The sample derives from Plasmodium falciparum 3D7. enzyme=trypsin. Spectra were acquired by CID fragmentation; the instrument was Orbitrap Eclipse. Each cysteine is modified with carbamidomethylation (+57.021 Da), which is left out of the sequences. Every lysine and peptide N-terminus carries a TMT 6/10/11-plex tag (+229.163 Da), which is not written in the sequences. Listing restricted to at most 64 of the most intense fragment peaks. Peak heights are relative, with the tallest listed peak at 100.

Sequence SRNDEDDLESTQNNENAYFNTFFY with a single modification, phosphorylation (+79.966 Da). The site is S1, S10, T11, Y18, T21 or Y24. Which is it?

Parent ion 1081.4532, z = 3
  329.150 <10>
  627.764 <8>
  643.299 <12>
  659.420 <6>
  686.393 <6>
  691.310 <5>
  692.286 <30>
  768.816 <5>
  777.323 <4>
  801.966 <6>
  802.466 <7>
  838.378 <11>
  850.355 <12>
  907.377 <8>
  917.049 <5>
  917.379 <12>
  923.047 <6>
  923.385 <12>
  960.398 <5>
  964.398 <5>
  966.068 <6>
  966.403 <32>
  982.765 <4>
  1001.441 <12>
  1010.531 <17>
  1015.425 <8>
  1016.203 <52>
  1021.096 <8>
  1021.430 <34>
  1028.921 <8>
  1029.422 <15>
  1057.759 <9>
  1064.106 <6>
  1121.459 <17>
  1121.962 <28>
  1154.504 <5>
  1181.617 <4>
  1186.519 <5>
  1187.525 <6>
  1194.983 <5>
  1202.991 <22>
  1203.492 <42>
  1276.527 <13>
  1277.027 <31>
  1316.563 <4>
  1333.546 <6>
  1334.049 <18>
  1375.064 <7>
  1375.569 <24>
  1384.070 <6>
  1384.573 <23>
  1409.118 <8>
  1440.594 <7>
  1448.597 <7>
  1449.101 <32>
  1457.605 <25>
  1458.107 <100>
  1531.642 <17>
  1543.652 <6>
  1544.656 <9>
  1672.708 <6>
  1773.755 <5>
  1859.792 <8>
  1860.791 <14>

The residue carrying it is S1: S(+79.97)RNDEDDLESTQNNENAYFNTFFY. The signal assigned to b8^2 at 627.764, b9^2 at 692.286 and y15 at 1859.792 is compatible with S1 and not with S10. Agreement with b8^2 at 627.764, b9^2 at 692.286 and y15 at 1859.792 is found for S1 but not for T11. Looking at b9^2 at 692.286, b12^2 at 850.355 and b17^2 at 1121.459, the match is with S1, not with Y18.

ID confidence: 98%
Assigned peaks: {"b18^2 iso1": 1203.492, "b22-NH3^2": 1449.101, "b19^2 iso1": 1277.027, "b9^2": 692.286, "b17^2 iso1": 1121.962, "b22^2": 1457.605, "b21-NH3^2": 1375.569, "b18^2": 1202.991, "b20^2 iso1": 1334.049, "b17^2": 1121.459, "b15^2 iso1": 1029.422, "y15 iso1": 1860.791, "b19^2": 1276.527, "b9-H3PO4^2": 643.299, "b12^2": 850.355, "y7": 1001.441, "y6": 838.378, "y2": 329.150, "y12 iso1": 1544.656, "b13^2": 907.377, "b8^2": 627.764, "y15": 1859.792, "b15^2": 1028.921, "b21-H2O^2": 1375.064, "b22-H2O^2": 1448.597, "y12": 1543.652, "b20^2": 1333.546, "b21^2": 1384.070, "y9 iso1": 1187.525, "b14^2": 964.398, "y9": 1186.519, "y5": 691.310, "b11-H2O^2": 777.323}